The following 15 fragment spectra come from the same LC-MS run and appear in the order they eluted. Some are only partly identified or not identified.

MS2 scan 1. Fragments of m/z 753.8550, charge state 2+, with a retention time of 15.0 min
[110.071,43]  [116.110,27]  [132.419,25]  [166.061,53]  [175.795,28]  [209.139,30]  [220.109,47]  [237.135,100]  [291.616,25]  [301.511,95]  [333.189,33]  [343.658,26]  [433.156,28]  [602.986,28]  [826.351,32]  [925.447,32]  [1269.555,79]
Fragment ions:
* 110.071 = H immonium
* 209.139 = a2
* 237.135 = b2
* 333.189 = y3
* 925.447 = y8
* 1269.555 = y11
Assignment: VHSQEGKEYDASR via the M+1 peak - 0.80

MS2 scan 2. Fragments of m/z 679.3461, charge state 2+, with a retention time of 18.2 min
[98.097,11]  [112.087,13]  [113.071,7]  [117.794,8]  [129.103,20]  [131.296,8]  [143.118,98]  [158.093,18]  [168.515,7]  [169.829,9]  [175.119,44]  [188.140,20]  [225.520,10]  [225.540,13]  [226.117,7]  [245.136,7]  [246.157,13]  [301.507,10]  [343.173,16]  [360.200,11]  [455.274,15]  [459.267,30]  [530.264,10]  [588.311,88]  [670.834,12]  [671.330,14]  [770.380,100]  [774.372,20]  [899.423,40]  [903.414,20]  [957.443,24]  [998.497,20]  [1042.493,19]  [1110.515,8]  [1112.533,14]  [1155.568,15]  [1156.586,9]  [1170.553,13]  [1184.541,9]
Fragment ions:
* 112.087 = R-NH3 immonium
* 143.118 = a1
* 158.093 = y1-NH3
* 175.119 = y1
* 246.157 = y2
* 343.173 = y3-NH3
* 360.200 = y3
* 455.274 = b3
* 459.267 = y4
* 530.264 = y9++
* 588.311 = y5
* 670.834 = prec-NH3++
* 671.330 = prec-NH3++ 13C
* 770.380 = b6
* 774.372 = y7
* 899.423 = b7
* 903.414 = y8
* 998.497 = b8
* 1042.493 = y9-NH3
* 1112.533 = b9
* 1170.553 = y10-NH3
Assignment: (cam)-IQREADEVNAR - 0.70

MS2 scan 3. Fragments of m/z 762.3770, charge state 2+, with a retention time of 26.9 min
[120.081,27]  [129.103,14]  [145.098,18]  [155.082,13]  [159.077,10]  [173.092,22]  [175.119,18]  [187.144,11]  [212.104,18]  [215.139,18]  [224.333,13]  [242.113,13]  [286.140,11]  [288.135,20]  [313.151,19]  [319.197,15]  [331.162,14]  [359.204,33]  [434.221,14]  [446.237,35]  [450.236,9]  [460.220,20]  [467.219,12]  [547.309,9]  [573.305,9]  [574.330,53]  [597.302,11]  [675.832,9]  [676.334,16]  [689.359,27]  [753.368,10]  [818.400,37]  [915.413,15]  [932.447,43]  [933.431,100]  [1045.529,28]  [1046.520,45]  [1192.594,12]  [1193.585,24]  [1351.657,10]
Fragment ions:
* 120.081 = F immonium
* 145.098 = a2
* 155.082 = b2-H2O
* 159.077 = int(TG)
* 173.092 = b2
* 175.119 = y1
* 212.104 = b3-H2O
* 313.151 = b4-H2O
* 331.162 = b4
* 359.204 = y3
* 446.237 = y4
* 460.220 = b5-H2O
* 467.219 = y8++
* 573.305 = b6-H2O
* 574.330 = y5
* 597.302 = y10++
* 676.334 = y12++
* 689.359 = y6
* 753.368 = prec-H2O++
* 818.400 = y7
* 915.413 = y8-H2O
* 933.431 = y8
* 1046.520 = y9
* 1193.585 = y10
* 1351.657 = y12
Assignment: ATGTFLN(deam)EDKSPSR - 0.90

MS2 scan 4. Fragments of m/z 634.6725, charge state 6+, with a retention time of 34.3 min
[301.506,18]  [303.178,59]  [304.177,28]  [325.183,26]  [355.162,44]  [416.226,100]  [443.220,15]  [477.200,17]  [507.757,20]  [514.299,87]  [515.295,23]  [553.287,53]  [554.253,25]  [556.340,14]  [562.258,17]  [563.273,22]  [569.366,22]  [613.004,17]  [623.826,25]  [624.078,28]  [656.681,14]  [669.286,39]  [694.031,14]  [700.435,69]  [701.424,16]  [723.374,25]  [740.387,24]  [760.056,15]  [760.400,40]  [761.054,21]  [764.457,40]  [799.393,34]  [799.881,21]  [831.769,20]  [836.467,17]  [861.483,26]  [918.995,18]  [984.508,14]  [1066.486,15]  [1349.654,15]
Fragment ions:
* 325.183 = int(PVQ)
* 514.299 = b5
* 554.253 = int(PEQAQ)
* 613.004 = y18+++
* 656.681 = y19+++
* 700.435 = y13++
* 723.374 = y21+++
* 740.387 = b7
* 764.457 = y15++
* 861.483 = y17++
* 918.995 = y18++
* 984.508 = y19++
Assignment: KQTGVPEQAQATAPVQAEMN(deam)GHGAPTAPRPLAKPPVR via the M+1 peak - 0.55

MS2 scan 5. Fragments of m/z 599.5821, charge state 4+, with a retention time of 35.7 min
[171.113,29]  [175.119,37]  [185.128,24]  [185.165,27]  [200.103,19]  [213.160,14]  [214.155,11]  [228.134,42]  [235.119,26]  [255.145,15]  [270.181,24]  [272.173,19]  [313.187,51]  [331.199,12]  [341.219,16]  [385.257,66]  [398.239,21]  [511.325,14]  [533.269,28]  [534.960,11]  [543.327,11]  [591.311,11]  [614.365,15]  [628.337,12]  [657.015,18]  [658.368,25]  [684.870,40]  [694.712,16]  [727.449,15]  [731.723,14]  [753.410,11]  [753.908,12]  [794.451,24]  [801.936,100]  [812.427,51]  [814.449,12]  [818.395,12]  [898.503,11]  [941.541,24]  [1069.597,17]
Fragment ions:
* 175.119 = y1
* 185.128 = b2
* 313.187 = b3
* 534.960 = y14+++
* 628.337 = y11++
* 657.015 = y18+++
* 694.712 = y19+++
* 753.410 = y13++
* 753.908 = y13++ 13C
* 801.936 = y14++
Assignment: IAQLAASHPHLVC(cam)VPIRGNANR via the M+1 peak - 0.90

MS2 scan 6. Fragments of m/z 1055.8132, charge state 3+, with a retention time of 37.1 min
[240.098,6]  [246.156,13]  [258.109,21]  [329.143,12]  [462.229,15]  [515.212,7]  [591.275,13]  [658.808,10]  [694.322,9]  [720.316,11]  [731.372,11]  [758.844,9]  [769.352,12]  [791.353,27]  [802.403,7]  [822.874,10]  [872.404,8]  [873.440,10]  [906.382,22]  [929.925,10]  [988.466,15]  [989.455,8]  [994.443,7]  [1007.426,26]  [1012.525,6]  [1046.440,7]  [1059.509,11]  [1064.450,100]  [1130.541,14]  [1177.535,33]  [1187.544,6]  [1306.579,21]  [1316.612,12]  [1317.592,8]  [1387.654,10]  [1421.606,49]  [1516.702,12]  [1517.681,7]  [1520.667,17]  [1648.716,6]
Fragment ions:
* 240.098 = int(EQ-H2O)
* 246.156 = y2
* 258.109 = int(EQ)
* 329.143 = int(AEQ)
* 462.229 = y4
* 591.275 = y5
* 658.808 = b15++
* 694.322 = b16++
* 720.316 = y6
* 731.372 = b8
* 758.844 = b17++
* 791.353 = y7
* 802.403 = b9
* 822.874 = b18++
* 872.404 = b19++
* 873.440 = b10
* 906.382 = y8
* 929.925 = b20++
* 988.466 = b11
* 994.443 = b21++
* 1007.426 = y9
* 1046.440 = y10-H2O
* 1059.509 = b12
* 1064.450 = y10
* 1130.541 = b13
* 1177.535 = y11
* 1306.579 = y12
* 1316.612 = b15
* 1387.654 = b16
* 1421.606 = y13
* 1516.702 = b17
* 1520.667 = y14
* 1648.716 = y15
Assignment: KKSGSAGDAADAAGEAEQVDELGTDAEESEAR via the M+1 peak - 0.99

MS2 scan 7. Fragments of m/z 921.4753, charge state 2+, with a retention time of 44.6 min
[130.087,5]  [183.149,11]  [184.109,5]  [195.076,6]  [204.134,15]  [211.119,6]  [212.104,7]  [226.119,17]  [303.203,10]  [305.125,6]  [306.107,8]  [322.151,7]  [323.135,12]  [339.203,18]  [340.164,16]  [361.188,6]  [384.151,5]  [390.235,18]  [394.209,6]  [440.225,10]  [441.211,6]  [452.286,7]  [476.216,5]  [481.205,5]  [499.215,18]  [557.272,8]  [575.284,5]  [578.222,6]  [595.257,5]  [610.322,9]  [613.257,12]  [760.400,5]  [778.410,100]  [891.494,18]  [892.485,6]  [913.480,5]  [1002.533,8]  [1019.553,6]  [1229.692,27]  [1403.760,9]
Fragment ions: none
Assignment: no reliable match

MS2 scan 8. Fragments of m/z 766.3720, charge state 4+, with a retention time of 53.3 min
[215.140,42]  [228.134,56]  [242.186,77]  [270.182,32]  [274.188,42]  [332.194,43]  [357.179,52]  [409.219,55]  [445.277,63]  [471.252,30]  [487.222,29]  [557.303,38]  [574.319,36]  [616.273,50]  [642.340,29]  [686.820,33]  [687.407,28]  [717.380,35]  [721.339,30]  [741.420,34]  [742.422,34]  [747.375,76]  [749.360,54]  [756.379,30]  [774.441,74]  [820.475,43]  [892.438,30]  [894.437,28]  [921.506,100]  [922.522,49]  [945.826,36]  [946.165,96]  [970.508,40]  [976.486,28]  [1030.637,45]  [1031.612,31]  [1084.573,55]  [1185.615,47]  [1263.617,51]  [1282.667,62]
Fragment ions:
* 228.134 = b2
* 270.182 = int(VVA)
* 332.194 = y3
* 357.179 = int(GTPT)
* 445.277 = y4
* 557.303 = y5-NH3
* 574.319 = y5
* 616.273 = b6-H2O
* 686.820 = b13-NH3++
* 687.407 = y6
* 747.375 = y14-H2O++
* 756.379 = y14++
* 774.441 = y7
* 921.506 = y8
* 1084.573 = y9
* 1185.615 = y10
* 1282.667 = y11
Assignment: QVSGFDPHHVVADC(cam)AGTPTYFSLELGQK via the M+2 peak - 0.90

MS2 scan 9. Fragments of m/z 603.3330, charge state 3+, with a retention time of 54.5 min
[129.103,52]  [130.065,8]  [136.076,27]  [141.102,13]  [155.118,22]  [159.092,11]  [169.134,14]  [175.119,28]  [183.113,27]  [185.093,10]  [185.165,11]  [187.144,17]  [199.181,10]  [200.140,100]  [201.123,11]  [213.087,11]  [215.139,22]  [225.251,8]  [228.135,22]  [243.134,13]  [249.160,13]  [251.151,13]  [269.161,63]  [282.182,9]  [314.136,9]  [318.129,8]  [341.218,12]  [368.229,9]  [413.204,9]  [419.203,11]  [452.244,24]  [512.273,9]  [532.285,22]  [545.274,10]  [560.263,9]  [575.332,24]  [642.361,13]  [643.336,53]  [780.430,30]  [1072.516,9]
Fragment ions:
* 200.140 = a2
* 228.135 = b2
* 251.151 = y2-H2O
* 269.161 = y2
* 314.136 = int(PSE)
* 318.129 = int(TTD)
* 341.218 = b3
* 368.229 = y3
* 413.204 = int(PSEV)
* 512.273 = int(PSEVV)
* 780.430 = y7
Assignment: NLLETTDLKPSEVVHL - 0.90

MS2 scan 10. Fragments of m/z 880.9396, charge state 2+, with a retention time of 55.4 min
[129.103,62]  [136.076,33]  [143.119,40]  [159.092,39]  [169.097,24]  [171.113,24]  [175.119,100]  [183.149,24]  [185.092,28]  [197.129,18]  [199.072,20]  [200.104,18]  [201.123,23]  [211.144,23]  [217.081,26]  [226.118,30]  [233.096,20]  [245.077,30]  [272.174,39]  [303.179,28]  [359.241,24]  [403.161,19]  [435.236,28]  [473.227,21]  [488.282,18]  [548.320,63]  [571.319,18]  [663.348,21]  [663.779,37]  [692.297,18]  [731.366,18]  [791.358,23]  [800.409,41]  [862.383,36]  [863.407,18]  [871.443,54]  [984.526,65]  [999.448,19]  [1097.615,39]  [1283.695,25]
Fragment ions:
* 136.076 = Y immonium
* 159.092 = W immonium
* 175.119 = y1
* 183.149 = int(LP-CO)
* 199.072 = int(SE-H2O)
* 211.144 = int(LP)
* 217.081 = int(SE)
* 233.096 = a2
* 403.161 = int(SEW)
* 435.236 = y3
* 548.320 = y4
* 663.348 = y5
* 800.409 = y6
* 871.443 = y7
* 984.526 = y8
* 1097.615 = y9
* 1283.695 = y10
Assignment: EMSEWLLAHDLPYR via the M+1 peak - 0.90

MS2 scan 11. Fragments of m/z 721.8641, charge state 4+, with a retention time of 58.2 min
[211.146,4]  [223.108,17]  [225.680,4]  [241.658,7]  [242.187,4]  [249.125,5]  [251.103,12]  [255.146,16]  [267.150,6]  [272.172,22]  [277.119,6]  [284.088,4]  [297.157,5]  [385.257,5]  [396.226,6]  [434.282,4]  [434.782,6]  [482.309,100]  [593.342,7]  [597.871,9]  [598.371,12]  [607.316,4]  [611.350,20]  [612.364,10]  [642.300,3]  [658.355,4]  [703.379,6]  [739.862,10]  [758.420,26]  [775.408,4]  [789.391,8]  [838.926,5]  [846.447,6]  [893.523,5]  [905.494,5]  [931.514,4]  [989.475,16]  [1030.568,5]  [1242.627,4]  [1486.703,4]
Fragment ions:
* 211.146 = int(PL)
* 223.108 = a2
* 241.658 = y4++
* 242.187 = int(LK)
* 249.125 = int(FE-CO)
* 251.103 = b2
* 255.146 = y2-NH3
* 272.172 = y2
* 277.119 = int(FE)
* 385.257 = y3
* 482.309 = y4
* 593.342 = y5-H2O
* 607.316 = b5
* 611.350 = y5
* 739.862 = b13++
* 758.420 = y6
* 789.391 = b14++
* 838.926 = b15++
* 905.494 = y7
* 989.475 = b18++
Assignment: SYLKDEGLSDRVDVVEGDFFEPLPR via the M+2 peak - 0.90

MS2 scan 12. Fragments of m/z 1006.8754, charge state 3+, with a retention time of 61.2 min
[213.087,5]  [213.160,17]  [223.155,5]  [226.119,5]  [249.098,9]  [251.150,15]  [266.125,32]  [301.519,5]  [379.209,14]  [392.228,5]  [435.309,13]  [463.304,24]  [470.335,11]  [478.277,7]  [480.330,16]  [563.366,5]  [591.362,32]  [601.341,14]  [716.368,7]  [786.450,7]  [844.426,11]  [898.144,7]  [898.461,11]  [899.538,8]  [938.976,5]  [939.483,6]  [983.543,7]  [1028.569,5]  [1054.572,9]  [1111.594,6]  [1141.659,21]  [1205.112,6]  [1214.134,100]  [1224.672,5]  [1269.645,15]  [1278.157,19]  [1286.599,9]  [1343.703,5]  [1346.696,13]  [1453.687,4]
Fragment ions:
* 213.160 = b2
* 223.155 = int(IH-CO)
* 226.119 = int(QP)
* 251.150 = int(IH)
* 266.125 = int(HQ)
* 379.209 = int(IHQ)
* 435.309 = a4
* 463.304 = b4
* 563.366 = a5
* 591.362 = b5
* 786.450 = y7
* 899.538 = y8
* 938.976 = b17++
* 939.483 = b17++ 13C
* 1028.569 = y9
* 1141.659 = y10
* 1205.112 = y22-H2O++
* 1214.134 = y22++
* 1269.645 = y23-NH3++
* 1278.157 = y23++
* 1343.703 = y12
* 1346.696 = y24++
Assignment: VLIHQPSSQTGREQLSDLEIAANEILR via the M+1 peak - 0.90

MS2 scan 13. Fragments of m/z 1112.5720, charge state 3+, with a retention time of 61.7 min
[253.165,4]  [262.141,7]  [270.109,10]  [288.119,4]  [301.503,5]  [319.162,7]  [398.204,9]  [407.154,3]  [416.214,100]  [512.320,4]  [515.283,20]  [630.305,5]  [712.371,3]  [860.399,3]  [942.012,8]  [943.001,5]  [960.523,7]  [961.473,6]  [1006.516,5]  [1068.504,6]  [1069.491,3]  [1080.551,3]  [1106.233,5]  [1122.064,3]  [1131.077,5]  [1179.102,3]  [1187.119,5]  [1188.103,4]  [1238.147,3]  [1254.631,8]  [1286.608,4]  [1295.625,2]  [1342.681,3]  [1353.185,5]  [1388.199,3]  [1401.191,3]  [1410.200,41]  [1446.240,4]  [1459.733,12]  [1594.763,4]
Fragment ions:
* 253.165 = b2-NH3
* 262.141 = y2
* 270.109 = int(PGD)
* 319.162 = y3
* 398.204 = y4-H2O
* 416.214 = y4
* 512.320 = b4
* 515.283 = y5
* 630.305 = y6
* 860.399 = y8
* 942.012 = b17++
* 960.523 = b8
* 1006.516 = b18++
* 1106.233 = prec-NH3+++
* 1122.064 = b20-NH3++
* 1179.102 = y22-NH3++
* 1187.119 = b21++
* 1342.681 = b12
* 1401.191 = b25-H2O++
* 1410.200 = b25++
* 1459.733 = b26++
Assignment: IRLETFAEGPVELVRGDEFTITTEDVPGDK via the M+2 peak - 0.90

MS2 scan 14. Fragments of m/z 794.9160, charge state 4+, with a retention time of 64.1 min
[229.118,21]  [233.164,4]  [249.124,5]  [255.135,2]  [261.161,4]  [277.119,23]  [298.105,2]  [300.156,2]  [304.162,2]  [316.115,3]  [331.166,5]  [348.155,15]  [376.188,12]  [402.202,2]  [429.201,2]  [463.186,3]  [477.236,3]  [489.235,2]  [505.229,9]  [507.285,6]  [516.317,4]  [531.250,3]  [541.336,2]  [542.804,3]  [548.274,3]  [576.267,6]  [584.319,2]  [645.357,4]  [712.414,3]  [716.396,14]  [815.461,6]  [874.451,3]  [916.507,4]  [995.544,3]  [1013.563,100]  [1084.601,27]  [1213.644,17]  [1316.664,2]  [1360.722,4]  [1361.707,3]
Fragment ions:
* 233.164 = a2
* 261.161 = b2
* 376.188 = b3
* 584.319 = y4
* 712.414 = y5
* 1316.664 = y10
Assignment: LFDKKPMPSWGSDLSGIDFDNIKYFVR via the M+1 peak - 0.60

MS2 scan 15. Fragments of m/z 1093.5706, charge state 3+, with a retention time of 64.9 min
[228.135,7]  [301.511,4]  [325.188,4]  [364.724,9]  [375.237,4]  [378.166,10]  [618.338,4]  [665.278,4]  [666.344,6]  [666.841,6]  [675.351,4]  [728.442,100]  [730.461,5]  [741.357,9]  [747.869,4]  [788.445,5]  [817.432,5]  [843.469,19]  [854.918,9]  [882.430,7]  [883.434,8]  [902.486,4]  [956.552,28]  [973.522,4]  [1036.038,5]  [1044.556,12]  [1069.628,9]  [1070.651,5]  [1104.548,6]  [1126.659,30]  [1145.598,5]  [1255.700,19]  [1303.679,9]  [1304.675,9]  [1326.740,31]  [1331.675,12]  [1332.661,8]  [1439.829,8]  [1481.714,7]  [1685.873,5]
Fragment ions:
* 228.135 = b2
* 325.188 = b3
* 364.724 = y6++
* 375.237 = y3
* 378.166 = int(YVD)
* 618.338 = b6
* 666.344 = b14++
* 666.841 = b14++ 13C
* 675.351 = b7
* 728.442 = y6
* 747.869 = b15++
* 788.445 = b8
* 843.469 = y7
* 854.918 = b17++
* 902.486 = b9
* 956.552 = y8
* 973.522 = b10
* 1044.556 = b11
* 1069.628 = y9
* 1126.659 = y10
* 1145.598 = b12
* 1255.700 = y11
* 1303.679 = a14
* 1304.675 = a14 13C
* 1326.740 = y12
* 1331.675 = b14
* 1439.829 = y13
* 1685.873 = y15
Assignment: NLPVGHGLNAATGEYVDMIAEGIIDPAK(cam)VTR - 0.70

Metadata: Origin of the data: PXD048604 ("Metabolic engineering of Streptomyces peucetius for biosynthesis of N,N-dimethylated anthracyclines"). Biological source: Streptomyces peucetius subsp. caesius. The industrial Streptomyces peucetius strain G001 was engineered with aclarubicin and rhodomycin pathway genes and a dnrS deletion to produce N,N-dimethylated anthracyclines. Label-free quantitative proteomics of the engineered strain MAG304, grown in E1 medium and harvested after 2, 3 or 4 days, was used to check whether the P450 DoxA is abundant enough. The proteins were cleaved with trypsin. MS instrument: Q Exactive HF | fragmentation: HCD.